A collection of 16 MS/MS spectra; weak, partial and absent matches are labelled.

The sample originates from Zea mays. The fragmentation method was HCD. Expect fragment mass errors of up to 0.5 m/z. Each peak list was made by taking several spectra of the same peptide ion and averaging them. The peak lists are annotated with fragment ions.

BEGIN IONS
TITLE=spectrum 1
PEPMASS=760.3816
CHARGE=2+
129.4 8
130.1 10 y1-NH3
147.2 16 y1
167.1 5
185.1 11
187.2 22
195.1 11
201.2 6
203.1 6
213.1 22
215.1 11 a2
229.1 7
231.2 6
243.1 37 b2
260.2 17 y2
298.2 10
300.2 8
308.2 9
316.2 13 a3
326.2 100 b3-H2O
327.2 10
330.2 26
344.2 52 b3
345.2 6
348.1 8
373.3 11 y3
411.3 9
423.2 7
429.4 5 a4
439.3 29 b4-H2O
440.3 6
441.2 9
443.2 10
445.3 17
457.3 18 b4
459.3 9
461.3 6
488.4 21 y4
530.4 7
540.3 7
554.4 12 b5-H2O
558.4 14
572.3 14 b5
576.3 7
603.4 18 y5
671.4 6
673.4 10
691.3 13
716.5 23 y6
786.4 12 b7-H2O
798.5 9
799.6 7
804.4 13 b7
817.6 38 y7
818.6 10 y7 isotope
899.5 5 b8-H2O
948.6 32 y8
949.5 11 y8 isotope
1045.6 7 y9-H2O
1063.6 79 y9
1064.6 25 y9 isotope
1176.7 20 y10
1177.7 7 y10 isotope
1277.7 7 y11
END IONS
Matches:
1) [+42.0106]-AETLDMTLDDIIK | 99%
Matched intensity: 67%

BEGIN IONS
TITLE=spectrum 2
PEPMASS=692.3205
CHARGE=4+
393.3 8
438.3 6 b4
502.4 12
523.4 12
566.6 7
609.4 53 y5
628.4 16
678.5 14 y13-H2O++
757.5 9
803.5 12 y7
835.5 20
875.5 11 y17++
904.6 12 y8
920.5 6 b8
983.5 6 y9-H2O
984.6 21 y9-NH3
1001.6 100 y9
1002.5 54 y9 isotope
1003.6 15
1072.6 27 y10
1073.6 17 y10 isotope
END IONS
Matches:
1) DQPPSHEEPTTSSSTLAPTGHPYSSR | 90%
Matched intensity: 77%

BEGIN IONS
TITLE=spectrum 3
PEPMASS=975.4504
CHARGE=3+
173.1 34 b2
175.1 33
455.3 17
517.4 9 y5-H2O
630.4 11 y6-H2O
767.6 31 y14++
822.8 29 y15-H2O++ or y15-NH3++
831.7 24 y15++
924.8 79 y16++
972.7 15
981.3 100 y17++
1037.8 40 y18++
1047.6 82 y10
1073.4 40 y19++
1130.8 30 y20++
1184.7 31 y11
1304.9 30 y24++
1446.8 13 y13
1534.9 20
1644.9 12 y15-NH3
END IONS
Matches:
1) DGGSSSSSDAILWQSFDHPSNTLLSGMK | 90%
Matched intensity: 88%

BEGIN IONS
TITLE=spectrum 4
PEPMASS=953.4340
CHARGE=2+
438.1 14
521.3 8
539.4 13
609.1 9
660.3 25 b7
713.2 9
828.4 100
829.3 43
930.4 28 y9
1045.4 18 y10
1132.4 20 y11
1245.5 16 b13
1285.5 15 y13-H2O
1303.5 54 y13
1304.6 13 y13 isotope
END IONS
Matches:
1) ALAM[+15.9949]SLGNSDTPAQEGN[+0.9840]GR | 80%
2) ALAM[+15.9949]SLGNSDTPAQ[+0.9840]EGNGR | 10%

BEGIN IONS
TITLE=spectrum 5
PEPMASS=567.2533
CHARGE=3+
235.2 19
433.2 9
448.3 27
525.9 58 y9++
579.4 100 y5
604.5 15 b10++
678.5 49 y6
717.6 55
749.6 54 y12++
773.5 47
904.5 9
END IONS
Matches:
1) DSYM[+15.9949]HPQFVSDVMK | 90%
Matched intensity: 62%

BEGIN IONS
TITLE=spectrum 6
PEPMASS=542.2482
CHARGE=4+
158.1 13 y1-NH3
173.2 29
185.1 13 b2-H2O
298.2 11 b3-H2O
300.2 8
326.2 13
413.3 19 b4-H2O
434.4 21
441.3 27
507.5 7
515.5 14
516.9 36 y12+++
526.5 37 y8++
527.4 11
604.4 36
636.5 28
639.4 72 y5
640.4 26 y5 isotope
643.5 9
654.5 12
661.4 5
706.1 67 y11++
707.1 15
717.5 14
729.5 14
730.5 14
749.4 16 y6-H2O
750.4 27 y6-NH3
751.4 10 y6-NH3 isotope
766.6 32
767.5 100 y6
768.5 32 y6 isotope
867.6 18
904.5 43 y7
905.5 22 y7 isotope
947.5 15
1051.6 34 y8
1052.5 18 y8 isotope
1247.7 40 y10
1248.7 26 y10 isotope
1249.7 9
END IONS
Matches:
1) DSIDSTHYPVFHQMEGFR | 90%
Matched intensity: 65%

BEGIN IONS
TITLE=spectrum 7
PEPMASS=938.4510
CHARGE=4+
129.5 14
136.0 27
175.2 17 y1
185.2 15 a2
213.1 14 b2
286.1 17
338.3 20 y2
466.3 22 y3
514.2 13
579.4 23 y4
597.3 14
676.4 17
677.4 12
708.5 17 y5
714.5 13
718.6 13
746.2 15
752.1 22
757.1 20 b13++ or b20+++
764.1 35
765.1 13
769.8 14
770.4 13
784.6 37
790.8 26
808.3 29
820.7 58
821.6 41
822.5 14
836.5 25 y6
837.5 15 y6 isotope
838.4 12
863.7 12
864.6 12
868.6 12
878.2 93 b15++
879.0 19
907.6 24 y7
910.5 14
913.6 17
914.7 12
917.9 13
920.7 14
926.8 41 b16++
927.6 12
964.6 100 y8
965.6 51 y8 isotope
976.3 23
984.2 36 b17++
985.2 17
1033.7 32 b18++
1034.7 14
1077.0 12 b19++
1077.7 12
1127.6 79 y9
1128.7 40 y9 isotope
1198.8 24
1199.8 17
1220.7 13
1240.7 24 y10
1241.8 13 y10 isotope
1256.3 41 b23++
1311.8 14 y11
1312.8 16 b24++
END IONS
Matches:
1) DPPVHTFPHHEFAEIPDVSDTAALYGAQELQYR | 99%
Matched intensity: 52%

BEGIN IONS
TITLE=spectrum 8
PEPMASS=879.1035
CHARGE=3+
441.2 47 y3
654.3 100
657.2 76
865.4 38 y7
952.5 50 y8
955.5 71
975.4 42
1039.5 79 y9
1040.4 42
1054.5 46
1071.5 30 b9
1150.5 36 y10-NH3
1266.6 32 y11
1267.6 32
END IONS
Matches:
1) DIWPSTEEIAQVVQSSVLPDM[+15.9949]FK | 90%
Matched intensity: 43%

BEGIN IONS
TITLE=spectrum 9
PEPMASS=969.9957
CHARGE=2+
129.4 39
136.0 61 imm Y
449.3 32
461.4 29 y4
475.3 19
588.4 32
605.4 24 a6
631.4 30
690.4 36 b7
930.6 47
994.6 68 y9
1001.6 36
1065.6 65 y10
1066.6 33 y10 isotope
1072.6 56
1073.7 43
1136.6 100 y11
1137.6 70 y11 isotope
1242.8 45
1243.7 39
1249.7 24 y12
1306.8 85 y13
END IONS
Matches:
1) AGLYDIGIAAGLESM[+15.9949]TVNK | 90%
Matched intensity: 59%

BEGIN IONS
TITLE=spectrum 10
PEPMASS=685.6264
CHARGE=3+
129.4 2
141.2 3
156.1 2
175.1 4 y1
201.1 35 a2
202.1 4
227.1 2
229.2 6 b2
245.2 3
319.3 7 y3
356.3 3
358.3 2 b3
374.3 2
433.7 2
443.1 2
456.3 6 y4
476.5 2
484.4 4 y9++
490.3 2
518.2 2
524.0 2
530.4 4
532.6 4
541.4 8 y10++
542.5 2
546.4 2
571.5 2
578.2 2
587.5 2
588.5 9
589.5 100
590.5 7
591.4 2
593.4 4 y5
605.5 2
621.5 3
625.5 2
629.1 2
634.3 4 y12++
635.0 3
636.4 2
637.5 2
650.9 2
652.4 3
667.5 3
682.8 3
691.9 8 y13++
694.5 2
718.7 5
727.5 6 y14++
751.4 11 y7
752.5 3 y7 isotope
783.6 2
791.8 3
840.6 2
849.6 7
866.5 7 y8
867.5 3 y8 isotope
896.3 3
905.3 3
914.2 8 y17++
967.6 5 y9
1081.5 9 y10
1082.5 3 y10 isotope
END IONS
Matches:
1) DIEDEADSVNTN[+0.9840]GTHHSGR | 99%
Matched intensity: 39%

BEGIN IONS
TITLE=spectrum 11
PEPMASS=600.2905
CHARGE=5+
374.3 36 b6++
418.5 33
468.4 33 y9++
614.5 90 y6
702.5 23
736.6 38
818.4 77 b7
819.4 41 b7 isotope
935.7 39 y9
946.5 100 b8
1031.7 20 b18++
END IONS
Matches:
1) EHHDDLAQFMLGM[+15.9949]GYATEALHLPGISK | 30%
2) EHHDDLAQFM[+15.9949]LGMGYATEALHLPGISK | 30%
3) something else | 40%

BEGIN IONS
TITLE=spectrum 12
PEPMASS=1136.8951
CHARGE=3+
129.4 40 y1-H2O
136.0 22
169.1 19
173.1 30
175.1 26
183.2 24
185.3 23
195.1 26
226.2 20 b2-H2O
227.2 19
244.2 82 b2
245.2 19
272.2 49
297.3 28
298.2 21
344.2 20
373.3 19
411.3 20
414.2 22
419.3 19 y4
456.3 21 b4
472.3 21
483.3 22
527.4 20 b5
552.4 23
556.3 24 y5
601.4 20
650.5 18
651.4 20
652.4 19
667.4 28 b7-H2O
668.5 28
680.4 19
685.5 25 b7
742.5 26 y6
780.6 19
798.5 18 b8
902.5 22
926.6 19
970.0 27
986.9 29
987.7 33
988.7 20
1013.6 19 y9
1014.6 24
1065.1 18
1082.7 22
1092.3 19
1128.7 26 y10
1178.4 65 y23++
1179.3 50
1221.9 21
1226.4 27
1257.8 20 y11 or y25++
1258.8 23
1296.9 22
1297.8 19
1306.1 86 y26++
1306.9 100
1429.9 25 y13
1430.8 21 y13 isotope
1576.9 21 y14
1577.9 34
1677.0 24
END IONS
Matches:
1) DQVIATGLPASPGAAVGQ[+0.9840]VVFTAEDAEAWHSQGK | 90%
Matched intensity: 35%
Taxon: Zea mays

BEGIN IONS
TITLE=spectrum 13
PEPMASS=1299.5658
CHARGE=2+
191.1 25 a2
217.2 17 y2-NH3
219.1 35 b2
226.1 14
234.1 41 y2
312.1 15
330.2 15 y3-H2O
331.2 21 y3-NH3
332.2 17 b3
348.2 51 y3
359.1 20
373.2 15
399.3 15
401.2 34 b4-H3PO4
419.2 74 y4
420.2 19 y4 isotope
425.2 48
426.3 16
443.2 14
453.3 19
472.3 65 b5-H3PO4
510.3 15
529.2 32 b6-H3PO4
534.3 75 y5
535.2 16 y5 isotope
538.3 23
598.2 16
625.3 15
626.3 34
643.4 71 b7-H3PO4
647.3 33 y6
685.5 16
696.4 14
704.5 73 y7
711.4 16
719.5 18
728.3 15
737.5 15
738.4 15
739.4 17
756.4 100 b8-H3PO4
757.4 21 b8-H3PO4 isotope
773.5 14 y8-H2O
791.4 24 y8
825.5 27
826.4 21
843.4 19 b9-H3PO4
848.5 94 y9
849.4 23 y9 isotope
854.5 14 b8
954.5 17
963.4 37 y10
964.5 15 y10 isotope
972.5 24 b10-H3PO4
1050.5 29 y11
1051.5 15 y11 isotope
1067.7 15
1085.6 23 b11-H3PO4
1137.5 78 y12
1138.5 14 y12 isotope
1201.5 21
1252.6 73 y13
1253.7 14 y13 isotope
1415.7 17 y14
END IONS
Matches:
1) AFLS[+79.9663]AGNLSELYDSSDGSGLDANSK | 98%
Matched intensity: 73%

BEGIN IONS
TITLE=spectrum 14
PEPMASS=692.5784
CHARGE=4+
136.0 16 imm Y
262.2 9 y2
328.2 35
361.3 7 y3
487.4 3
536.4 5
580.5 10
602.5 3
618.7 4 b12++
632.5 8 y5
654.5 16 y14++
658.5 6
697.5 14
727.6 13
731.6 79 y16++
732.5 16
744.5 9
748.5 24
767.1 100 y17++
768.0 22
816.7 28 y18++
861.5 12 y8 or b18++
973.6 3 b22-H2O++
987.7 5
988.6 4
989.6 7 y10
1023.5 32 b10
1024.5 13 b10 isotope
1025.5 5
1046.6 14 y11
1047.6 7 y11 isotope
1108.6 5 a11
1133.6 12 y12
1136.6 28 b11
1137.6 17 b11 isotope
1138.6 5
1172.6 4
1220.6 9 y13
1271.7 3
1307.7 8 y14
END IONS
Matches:
1) AHAPGVYPDDLVAGPSSSGGAGGDRDVDK | 99%
Matched intensity: 70%

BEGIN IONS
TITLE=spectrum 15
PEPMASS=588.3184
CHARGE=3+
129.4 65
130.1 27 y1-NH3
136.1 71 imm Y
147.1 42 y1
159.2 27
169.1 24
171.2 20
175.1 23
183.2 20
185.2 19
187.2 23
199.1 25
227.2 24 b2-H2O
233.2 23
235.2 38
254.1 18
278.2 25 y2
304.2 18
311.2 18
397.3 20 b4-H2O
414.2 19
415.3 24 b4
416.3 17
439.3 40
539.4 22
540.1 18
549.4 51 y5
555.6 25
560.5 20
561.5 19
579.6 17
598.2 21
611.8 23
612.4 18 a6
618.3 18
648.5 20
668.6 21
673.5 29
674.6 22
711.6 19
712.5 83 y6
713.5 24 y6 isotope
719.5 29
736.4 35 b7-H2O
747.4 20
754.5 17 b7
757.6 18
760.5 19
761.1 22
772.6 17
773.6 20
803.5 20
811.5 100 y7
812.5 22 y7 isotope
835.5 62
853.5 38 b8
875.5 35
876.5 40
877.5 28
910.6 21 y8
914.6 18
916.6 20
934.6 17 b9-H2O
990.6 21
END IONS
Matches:
1) EDGLKPNVVVYGTLMK | 99%
Matched intensity: 37%

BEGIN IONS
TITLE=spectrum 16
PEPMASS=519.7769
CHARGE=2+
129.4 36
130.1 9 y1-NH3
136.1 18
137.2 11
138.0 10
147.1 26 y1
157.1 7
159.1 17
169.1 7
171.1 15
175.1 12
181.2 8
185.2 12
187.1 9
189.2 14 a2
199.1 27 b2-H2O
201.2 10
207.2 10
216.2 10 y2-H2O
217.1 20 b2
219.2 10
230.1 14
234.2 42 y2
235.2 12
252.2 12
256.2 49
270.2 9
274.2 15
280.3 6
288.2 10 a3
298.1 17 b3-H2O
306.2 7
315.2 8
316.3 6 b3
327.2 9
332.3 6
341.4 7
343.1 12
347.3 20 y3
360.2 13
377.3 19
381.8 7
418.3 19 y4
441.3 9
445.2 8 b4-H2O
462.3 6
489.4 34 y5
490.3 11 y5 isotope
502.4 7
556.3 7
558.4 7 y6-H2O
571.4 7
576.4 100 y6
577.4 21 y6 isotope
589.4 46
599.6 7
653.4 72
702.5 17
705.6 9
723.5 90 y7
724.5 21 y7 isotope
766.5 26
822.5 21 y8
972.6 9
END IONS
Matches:
1) ESVFSAAISK | 99%
Matched intensity: 46%